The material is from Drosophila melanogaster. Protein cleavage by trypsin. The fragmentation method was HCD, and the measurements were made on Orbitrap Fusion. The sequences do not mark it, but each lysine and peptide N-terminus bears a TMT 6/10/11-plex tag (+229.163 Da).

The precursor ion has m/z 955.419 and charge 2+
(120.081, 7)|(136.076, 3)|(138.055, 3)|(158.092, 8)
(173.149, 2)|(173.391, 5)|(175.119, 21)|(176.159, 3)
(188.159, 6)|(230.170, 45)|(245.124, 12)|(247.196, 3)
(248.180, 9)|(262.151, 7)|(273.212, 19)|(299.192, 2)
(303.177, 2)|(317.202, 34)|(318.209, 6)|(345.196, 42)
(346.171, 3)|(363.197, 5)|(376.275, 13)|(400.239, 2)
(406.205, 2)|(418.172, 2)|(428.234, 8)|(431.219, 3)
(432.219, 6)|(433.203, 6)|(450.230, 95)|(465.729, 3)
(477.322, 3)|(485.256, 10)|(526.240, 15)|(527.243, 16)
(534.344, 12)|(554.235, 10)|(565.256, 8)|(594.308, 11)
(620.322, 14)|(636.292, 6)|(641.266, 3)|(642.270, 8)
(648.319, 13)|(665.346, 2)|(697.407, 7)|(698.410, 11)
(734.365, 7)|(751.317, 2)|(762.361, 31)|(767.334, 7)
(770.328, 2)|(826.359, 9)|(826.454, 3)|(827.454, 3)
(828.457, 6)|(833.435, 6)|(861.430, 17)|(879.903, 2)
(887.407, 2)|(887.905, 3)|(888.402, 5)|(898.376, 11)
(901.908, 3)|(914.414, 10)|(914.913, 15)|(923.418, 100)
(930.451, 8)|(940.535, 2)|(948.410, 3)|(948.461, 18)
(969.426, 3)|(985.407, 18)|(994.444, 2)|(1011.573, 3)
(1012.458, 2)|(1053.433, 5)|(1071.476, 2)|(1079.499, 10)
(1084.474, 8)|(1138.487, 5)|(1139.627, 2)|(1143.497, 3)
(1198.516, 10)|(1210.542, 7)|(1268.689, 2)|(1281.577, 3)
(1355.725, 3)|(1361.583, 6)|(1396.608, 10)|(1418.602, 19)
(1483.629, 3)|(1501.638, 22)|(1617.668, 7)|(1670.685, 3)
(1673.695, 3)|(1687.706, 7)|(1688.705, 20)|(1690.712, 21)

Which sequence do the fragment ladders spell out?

At charge 2+, a precursor m/z of 955.419 gives a neutral mass of 1908.823 Da.

In the y series, reading runs from the C-terminus and begins at water plus a proton (19.018):
y1 175.119: +156.101 = R
y2 262.151: +87.032 = S
y3 363.197: +101.046 = T
y4 450.230: +87.033 = S
y5 565.256: +115.026 = D
y6 636.292: +71.036 = A
y7 767.334: +131.042 = M
y8 898.376: +131.042 = M
y9 985.407: +87.031 = S
y10 1084.474: +99.067 = V
y11 1198.516: +114.042 = N
y12 1361.583: +163.067 = Y
y13 1418.602: +57.019 = G
Between the last y ion and the whole peptide (MH+): 491.23 = a gap consistent with D + M(+15.99), or M + M, after taking off the terminal +229.16

Stepping through the b ions from the N-terminus, beginning from a proton (1.007):
b1 345.196: +344.189 = D with the terminal +229.16
b ion 826.359: +481.163 = a gap of unknown composition
b ion 1012.458: +186.099 = a gap consistent with W, or S + V
b ion 1143.497: +131.039 = M

From b 345.196, y 1418.602 and the neutral mass: 147.04 = M(+15.99)

Match: DM[Oxidation]GYNVSMMADSTSR, calculated mass 1908.822 Da.

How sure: secure
Assignments: 923.418 = parent-CH4SO++ | 450.230 = y(4) | 230.170 = intact tag | 345.196 = b(1) | 317.202 = a(1) | 762.361 = b(5)-CH4SO | 1501.638 = y(14)-CH4SO | 175.119 = y(1) | 1418.602 = y(13) | 985.407 = y(9) | 948.461 = b(7)-CH4SO | 861.430 = b(6)-CH4SO | 648.319 = b(4)-CH4SO | 245.124 = y(2)-NH3 | 898.376 = y(8) | 485.256 = b(3)-CH4SO | 1198.516 = y(11) | 1396.608 = b(11)-CH4SO | 1079.499 = b(8)-CH4SO | 826.359 = b(5) | 1084.474 = y(10) | 565.256 = y(5) | 428.234 = b(2)-CH4SO | 158.092 = y(1)-NH3 | 1210.542 = b(9)-CH4SO | 262.151 = y(2) | 767.334 = y(7) | 432.219 = y(4)-H2O | 433.203 = y(4)-NH3 | 636.292 = y(6) | 1361.583 = y(12) | 363.197 = y(3) | 346.171 = y(3)-NH3 | 136.076 = immonium Y | 1281.577 = b(10)-CH4SO | 1143.497 = b(8) | 1483.629 = b(12)-CH4SO | 994.444 = b(7)-H2O | 1012.458 = b(7)